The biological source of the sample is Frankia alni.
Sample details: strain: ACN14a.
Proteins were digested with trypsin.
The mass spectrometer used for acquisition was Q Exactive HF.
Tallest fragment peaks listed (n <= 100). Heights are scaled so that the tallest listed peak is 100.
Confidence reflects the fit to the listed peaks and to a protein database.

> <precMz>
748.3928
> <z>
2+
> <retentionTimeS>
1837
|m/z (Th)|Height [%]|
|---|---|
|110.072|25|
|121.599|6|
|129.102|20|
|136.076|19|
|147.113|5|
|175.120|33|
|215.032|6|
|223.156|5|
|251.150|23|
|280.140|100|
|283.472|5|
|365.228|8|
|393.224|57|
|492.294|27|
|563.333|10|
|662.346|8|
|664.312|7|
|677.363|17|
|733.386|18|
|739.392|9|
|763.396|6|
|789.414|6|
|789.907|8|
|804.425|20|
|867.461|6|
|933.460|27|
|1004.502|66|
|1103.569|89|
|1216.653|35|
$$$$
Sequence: AAHLVAEAAGITSER - 90%
Mods: none; Mass error: -5.4 ppm; Share of listed intensity explained: 86%; Cleavages seen: 9 of 14; Protein: 4-diphosphocytidyl-2-C-methyl-D-erythritol kinase (ispE, Q0RCC7); Position in protein: 119-133; Protein's organism: Frankia alni; Observed mass: 1494.771 Da
Matched peaks: 110.072 (imm. H) | 175.120 (y1) | 223.156 (internal HL-CO) | 251.150 (internal HL) | 280.140 (b3) | 365.228 (a4) | 393.224 (b4) | 492.294 (b5) | 563.333 (b6) | 662.346 (y6) | 677.363 (y13^2+) | 733.386 (y7) | 739.392 (precursor-H2O^2+) | 804.425 (y8) | 933.460 (y9) | 1004.502 (y10) | 1103.569 (y11) | 1216.653 (y12)